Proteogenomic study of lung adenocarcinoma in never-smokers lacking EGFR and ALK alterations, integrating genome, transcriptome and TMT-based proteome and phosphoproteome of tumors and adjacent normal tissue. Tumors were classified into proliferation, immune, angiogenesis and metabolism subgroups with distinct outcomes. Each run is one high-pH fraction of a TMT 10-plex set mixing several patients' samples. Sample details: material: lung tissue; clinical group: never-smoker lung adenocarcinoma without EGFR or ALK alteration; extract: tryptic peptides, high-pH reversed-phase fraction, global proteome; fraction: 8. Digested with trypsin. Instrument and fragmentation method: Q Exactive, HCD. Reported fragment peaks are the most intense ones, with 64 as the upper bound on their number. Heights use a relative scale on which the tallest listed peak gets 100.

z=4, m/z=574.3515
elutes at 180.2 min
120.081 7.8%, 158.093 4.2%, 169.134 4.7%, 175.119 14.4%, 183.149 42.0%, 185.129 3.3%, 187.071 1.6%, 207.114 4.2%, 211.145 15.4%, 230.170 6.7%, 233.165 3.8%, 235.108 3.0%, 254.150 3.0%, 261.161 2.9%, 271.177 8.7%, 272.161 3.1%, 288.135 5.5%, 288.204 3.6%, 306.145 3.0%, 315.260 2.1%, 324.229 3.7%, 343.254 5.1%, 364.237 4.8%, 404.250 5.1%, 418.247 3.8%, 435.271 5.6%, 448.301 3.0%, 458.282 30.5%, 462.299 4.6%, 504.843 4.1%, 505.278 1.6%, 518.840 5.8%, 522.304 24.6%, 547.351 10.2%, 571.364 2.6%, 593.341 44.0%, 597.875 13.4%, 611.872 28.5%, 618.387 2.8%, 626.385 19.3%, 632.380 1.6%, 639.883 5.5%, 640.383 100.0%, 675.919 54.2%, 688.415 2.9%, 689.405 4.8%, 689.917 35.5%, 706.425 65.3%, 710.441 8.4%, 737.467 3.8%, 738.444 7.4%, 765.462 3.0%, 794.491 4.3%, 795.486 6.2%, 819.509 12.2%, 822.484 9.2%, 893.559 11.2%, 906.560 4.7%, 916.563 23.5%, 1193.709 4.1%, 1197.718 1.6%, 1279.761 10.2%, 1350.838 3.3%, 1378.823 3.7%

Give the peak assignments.
175.119 -> y1+; 288.204 -> y2+; 435.271 -> y3+; 522.304 -> y4+; 593.341 -> y5+; 706.425 -> y6+; 819.509 -> y7+; 916.563 -> y8+; 343.254 -> b1+; 458.282 -> b2+; 571.364 -> b3+; 364.237 -> b4++; 462.299 -> b6++; 518.840 -> b7++; 547.351 -> b8++; 611.872 -> b9++; 1279.761 -> b10+; 640.383 -> b10++; 1378.823 -> b11+; 689.917 -> b11++; 738.444 -> b12++; 158.093 -> y1-NH3+; 271.177 -> y2-NH3+; 418.247 -> y3-NH3+; 505.278 -> y4-NH3+; 688.415 -> y6-H2O+; 689.405 -> y6-NH3+; 710.441 -> b4-NH3+; 404.250 -> b5-NH3++; 906.560 -> b6-NH3+; 315.260 -> a1+; 1350.838 -> a11+; 765.462 -> precursor+++; 183.149 -> internal PI-CO; 185.129 -> internal LA; 187.071 -> internal GE; 207.114 -> internal SF-CO; 211.145 -> internal PI; 233.165 -> internal FL-CO; 235.108 -> internal SF; 254.150 -> internal GVP; 261.161 -> internal FL; 272.161 -> internal LAS; 288.135 -> internal ASF-H2O; 306.145 -> internal ASF; 324.229 -> internal PIL; 120.081 -> F immonium; 230.170 -> tag ion

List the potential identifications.
[TMT6plex]-IDLRPVLGEGVPILASFLR (99%)

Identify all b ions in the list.
b1, b2, b3, b4, b6, b7, b8, b9, b10, b11 and b12.

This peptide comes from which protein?
Cullin-associated NEDD8-dissociated protein 1 (CAND1, Q86VP6), residues 642 to 660.

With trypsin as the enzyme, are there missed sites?
None were missed.

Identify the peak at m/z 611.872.
The peak at m/z 611.872 is b9++: the first 9 residues (IDLRPVLGE), charge 2+.